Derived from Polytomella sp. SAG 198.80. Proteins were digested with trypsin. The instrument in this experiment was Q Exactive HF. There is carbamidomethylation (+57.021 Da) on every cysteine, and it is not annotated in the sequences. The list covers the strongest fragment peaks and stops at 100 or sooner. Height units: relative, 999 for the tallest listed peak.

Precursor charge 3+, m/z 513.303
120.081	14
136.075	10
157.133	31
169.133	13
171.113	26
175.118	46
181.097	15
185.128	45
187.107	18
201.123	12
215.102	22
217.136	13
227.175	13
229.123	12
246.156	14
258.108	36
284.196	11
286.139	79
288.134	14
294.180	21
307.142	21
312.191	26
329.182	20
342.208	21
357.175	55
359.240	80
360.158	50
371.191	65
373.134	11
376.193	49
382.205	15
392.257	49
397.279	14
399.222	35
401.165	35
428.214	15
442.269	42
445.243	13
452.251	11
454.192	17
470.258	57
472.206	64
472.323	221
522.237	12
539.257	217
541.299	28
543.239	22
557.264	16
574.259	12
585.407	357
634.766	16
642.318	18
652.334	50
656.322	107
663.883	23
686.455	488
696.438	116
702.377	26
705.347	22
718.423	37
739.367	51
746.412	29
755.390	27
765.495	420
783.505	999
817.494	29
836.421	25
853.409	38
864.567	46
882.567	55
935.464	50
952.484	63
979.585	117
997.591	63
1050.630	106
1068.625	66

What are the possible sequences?
LAADVADVPTLIIAR
ID confidence: near certain, 99%

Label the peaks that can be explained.
157.133 is a2 | 171.113 is internal VA | 175.118 is y1 | 185.128 is b2 | 187.107 is internal DV-28 | 215.102 is internal DV | 227.175 is internal LI | 246.156 is y2 | 258.108 is internal AAD | 286.139 is internal ADV | 294.180 is internal PTL-18 | 312.191 is internal PTL | 342.208 is y3-17 | 357.175 is internal AADV | 359.240 is y3 | 371.191 is b4 | 392.257 is y7^2+ | 401.165 is internal DVAD | 452.251 is b5-18 | 470.258 is b5 | 472.323 is y4 | 541.299 is b6 | 585.407 is y5 | 656.322 is b7 | 686.455 is y6 | 755.390 is b8 | 765.495 is y7-18 | 783.505 is y7 | 864.567 is y8-18 | 882.567 is y8 | 979.585 is y9-18 | 997.591 is y9 | 1050.630 is y10-18 | 1068.625 is y10
Apparently also in the isolation window: LMDIIVNSLYSNR, charge 3, m/z 513.27; its peaks: 360.158 is b3 | 376.193 is y3 | 539.257 is y4 | 652.334 is y5 | 739.367 is y6 | 853.409 is y7 | 952.484 is y8